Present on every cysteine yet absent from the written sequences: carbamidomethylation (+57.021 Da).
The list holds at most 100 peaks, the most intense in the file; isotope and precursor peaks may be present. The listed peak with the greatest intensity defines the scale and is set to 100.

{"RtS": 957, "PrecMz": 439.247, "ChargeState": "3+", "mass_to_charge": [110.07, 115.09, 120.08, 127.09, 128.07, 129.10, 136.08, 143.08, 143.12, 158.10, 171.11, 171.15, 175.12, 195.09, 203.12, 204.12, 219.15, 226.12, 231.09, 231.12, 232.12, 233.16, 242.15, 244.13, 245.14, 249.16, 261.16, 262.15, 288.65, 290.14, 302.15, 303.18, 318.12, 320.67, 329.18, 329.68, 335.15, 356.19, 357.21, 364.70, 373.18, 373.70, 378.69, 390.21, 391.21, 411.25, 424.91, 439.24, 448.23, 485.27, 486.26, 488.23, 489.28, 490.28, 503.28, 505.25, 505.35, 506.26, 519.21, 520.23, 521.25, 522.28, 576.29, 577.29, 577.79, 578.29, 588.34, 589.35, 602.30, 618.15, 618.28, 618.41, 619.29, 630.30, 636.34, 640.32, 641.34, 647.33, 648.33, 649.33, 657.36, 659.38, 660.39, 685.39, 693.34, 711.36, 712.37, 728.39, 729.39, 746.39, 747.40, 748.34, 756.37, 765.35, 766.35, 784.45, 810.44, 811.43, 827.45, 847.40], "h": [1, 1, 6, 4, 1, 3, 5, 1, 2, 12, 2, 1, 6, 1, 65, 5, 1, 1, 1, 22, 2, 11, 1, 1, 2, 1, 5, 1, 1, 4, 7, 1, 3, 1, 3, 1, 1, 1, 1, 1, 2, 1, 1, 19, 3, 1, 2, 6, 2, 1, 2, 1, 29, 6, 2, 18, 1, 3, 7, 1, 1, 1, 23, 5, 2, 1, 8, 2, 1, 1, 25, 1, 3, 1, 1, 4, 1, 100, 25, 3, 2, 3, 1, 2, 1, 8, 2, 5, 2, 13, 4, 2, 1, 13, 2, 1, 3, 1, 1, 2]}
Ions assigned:
m/z 175.12: y1 +R
m/z 303.18: y2 +Q
m/z 390.21: y3 +S
m/z 489.28: y4 +V
m/z 245.14: y4++
m/z 588.34: y5 +V
m/z 659.38: y6 +A
m/z 244.13: b2 +DK
m/z 357.21: b3 +I
m/z 486.26: b4 +E
m/z 657.36: b5 +K(carb)
m/z 329.18: b5++
m/z 728.39: b6 +A
m/z 364.70: b6++
m/z 827.45: b7 +V
m/z 373.18: y3-NH3
m/z 226.12: b2-H2O
m/z 640.32: b5-NH3
m/z 320.67: b5-NH3++
m/z 711.36: b6-NH3
m/z 356.19: b6-NH3++
m/z 810.44: b7-NH3
m/z 485.27: int IEK(carb)A
m/z 329.68: b5++ M+1
m/z 391.21: y3 M+1
m/z 490.28: y4 M+1
m/z 589.35: y5 M+1
m/z 660.39: y6 M+1
m/z 712.37: b6-NH3 M+1
Putative peptide: DKIEK(carb)AVVSQR (highly likely)
Molecular formula: C55H98N18O19; Theoretical neutral mass: 1314.7256 Da; Intensity explained: 21%; Bond coverage: 9 of 10; Source protein: Endoplasmin (HSP90B1, P14625); Location: 629-639; Order not fixed by the main ion series: D1-K2

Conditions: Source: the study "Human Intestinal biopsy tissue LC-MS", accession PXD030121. This one is from Homo sapiens. Conditions of this sample: material: colon biopsy tissue; clinical group: severe ulcerative colitis; treatment: none (no infliximab history). Digestion: trypsin. The peptide ions were fragmented by HCD; the mass spectrometer was Orbitrap Exploris 480.